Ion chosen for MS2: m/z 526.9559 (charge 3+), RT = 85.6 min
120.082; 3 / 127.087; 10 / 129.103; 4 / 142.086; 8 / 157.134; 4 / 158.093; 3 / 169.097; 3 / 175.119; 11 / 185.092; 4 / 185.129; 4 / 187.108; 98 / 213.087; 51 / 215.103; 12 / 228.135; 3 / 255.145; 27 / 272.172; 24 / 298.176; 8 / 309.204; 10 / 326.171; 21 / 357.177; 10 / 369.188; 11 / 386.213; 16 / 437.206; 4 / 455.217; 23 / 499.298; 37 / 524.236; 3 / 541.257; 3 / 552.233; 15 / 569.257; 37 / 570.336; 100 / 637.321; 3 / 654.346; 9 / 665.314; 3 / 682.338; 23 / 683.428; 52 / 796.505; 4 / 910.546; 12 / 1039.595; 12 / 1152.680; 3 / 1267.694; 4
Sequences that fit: {"DVPDIENILALNPR": "99%"}
Elemental formula: C69H115N19O23; Intensity explained: 88%; Bond coverage: 12 of 13; Taxon: Dreissena polymorpha; Observed mass: 1577.846 Da; Residues whose order the peaks leave open: D1-V2
Ion assignments:
157.134  int. LA-CO
158.093  y1-NH3
175.119  y1
185.092  int. PD-CO
185.129  int. LA
187.108  a2
213.087  int. PD
215.103  b2
228.135  int. NI
255.145  y2-NH3
272.172  y2
326.171  int. PDI
357.177  int. IEN
369.188  y3-NH3
386.213  y3
455.217  int. PDIE
499.298  y4
569.257  int. PDIEN
570.336  y5
682.338  int. PDIENI
683.428  y6
796.505  y7
910.546  y8
1039.595  y9
1152.680  y10
1267.694  y11

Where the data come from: Derived from Dreissena polymorpha. Proteins were cut into peptides with trypsin. Instrument used: Q Exactive HF.